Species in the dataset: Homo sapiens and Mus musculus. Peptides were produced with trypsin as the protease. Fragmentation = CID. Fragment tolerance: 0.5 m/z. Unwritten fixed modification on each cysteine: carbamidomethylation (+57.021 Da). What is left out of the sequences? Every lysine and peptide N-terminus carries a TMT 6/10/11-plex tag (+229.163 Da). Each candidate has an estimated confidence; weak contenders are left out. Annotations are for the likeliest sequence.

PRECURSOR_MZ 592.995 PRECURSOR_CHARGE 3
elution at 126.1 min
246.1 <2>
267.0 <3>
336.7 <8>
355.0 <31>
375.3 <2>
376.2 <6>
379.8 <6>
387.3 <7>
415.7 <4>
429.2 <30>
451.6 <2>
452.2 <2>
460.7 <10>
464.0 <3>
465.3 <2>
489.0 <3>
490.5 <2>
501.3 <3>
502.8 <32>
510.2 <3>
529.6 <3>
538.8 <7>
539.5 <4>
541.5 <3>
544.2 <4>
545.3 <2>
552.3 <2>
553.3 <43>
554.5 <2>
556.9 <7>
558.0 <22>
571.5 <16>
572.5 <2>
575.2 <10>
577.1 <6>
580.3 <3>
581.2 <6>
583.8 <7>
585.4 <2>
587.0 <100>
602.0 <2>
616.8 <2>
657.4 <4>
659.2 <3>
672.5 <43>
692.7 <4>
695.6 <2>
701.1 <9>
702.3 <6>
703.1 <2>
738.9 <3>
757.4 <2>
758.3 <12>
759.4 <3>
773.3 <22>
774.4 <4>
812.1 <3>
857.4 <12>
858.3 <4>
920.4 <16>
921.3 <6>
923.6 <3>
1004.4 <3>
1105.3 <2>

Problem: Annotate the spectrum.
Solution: y2 at 246.1, y7(2+) at 387.3, b7(2+) at 429.2, y8(2+) at 460.7, b8(2+) at 502.8, y9(2+) at 510.2, y10(2+) at 538.8, b9(2+) at 553.3, y5 at 575.2, prec-H2O(3+) at 587.0, y12(2+) at 616.8, b5 at 701.1, b6 at 758.3, b6 iso1 at 759.4, y7 at 773.3, y7 iso1 at 774.4, b7 at 857.4, b7 iso1 at 858.3, y8 at 920.4, y8 iso1 at 921.3, b8 at 1004.4

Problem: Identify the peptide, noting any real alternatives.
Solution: SDLGVGVFTPTVEAR
Probability: 99%

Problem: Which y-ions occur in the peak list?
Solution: y2, y5, y7, y8, y9, y10 and y12.

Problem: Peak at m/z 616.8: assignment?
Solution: The signal at m/z 616.8 corresponds to y12(2+), namely the last 12 residues (GVGVFTPTVEAR), charge 2+.

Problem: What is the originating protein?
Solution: Receptor-type tyrosine-protein phosphatase F (Ptprf, A2A8L5, Mus musculus), residues 586 to 600.